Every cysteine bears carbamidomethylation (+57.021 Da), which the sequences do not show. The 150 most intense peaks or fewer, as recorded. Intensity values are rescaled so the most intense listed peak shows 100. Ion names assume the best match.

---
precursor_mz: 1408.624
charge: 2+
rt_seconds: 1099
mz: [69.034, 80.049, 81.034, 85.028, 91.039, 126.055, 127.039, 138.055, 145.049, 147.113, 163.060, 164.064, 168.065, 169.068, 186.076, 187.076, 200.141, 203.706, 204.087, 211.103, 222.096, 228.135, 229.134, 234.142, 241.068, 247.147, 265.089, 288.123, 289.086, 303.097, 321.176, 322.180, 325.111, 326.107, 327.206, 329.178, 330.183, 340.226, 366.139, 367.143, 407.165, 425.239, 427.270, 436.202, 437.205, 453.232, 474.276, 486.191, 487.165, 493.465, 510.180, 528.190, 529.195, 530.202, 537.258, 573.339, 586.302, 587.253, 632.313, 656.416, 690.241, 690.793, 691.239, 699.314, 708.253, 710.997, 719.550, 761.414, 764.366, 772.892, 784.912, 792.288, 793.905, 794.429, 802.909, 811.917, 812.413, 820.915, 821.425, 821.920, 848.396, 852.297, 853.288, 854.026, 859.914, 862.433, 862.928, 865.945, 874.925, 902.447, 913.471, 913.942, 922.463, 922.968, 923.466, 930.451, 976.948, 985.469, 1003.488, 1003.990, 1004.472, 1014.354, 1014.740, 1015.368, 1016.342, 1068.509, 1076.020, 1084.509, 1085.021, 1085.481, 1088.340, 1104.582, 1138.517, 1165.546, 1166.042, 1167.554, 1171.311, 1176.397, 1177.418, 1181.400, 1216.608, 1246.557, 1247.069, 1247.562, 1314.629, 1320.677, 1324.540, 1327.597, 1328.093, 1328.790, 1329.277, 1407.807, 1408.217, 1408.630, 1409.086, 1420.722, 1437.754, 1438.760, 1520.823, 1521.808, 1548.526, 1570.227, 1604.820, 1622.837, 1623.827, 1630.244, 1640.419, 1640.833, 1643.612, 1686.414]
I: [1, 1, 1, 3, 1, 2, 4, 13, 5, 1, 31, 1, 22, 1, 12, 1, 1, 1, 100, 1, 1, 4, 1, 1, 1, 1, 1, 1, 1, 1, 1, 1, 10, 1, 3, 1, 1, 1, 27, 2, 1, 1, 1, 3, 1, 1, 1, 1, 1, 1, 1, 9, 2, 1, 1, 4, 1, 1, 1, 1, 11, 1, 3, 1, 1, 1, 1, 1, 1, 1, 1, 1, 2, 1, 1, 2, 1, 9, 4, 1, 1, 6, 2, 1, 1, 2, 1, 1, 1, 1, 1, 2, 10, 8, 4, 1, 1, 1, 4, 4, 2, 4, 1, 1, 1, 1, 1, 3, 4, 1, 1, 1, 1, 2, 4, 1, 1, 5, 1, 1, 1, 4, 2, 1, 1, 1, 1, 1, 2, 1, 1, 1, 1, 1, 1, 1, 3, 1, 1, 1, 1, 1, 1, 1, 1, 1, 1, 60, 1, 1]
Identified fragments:
| m/z | ion |
|---|---|
| 321.176 | y(3) |
| 436.202 | y(4) |
| 537.258 | y(5) |
| 228.135 | b(2) |
| 327.206 | b(3) |
| 573.339 | b(5) |
| 1320.677 | y(12)-H2O |
| 138.055 | HexNAc fragment oxonium |
| 168.065 | HexNAc-2H2O oxonium |
| 186.076 | HexNAc-H2O oxonium |
| 204.087 | HexNAc oxonium |
| 366.139 | HexHexNAc oxonium |
| 528.190 | Hex2HexNAc oxonium |
| 820.915 | Y1²⁺ |
| 922.463 | Y2²⁺ |
| 1003.488 | Y3²⁺ |
| 1084.509 | Y4²⁺ |
| 1165.546 | Y5²⁺ |
| 1437.754 | Y0 |
| 1640.833 | Y1 |
| 1408.630 | p²⁺ |
| 169.068 | HexNAc-2H2O oxonium M+1 |
| 322.180 | y(3) M+1 |
| 367.143 | HexHexNAc oxonium M+1 |
| 437.205 | y(4) M+1 |
| 529.195 | Hex2HexNAc oxonium M+1 |
| 530.202 | Hex2HexNAc oxonium M+2 |
| 922.968 | Y2²⁺ M+1 |
| 923.466 | Y2²⁺ M+2 |
| 1003.990 | Y3²⁺ M+1 |
| 1438.760 | Y0 M+1 |
Top candidate: VQVFVTN[+1378.4757]LTDSSK
Estimated probability: 90%
Elemental formula: C115H190N18O62 | Monoisotopic mass: 2815.2268 Da | Matched intensity: 64% | Bond coverage: 6 of 12 | Residues whose order the peaks leave open: V1-Q2, F4-V5, T6-L8, S11-K13

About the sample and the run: Proteins were digested with trypsin. MS/MS fragmentation: CID.